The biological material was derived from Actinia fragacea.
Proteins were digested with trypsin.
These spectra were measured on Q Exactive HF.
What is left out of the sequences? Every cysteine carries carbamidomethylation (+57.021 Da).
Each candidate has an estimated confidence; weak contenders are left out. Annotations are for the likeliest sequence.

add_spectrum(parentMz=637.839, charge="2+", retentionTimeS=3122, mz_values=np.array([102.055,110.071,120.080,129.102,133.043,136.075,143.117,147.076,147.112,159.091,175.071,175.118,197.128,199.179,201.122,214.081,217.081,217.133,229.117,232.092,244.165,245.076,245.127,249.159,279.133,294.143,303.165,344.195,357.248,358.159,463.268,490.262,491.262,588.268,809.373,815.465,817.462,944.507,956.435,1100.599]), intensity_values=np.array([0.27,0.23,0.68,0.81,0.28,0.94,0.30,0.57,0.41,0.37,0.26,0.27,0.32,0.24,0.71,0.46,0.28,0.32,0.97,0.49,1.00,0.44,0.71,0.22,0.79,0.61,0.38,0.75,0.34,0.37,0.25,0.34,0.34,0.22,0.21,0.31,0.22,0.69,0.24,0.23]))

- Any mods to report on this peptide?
  No modification to report.

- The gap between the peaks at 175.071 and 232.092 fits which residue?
  Observed difference: 57.021. Matching residue: glycine (G). Residue mass: 57.021.

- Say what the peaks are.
  y1 +K (147.112), y2 +P (244.165), y3 +L (357.248), y7 (815.465), y8 +E (944.507), y10 +GV (1100.599), b2 +SS (175.071), b3 +G (232.092), y1-H2O (129.102), b3-H2O (214.081), a2 (147.076), imm E (102.055)

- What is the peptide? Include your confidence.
  SSGVEDMVLLPK
Confidence in the match: 99%

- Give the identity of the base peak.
  m/z 244.165 corresponds to y2, i.e. the last 2 residues (PK), charge 1+.

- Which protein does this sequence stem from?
  Unconventional myosin-Ie-like isoform X1 (LOC116292178, A0A6P8HFW3, Actinia tenebrosa), residues 15 to 26.

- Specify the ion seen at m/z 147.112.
  Ion y1 is the peak at m/z 147.112: the last residue (K), charge 1+.

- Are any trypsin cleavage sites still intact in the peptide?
  There are none.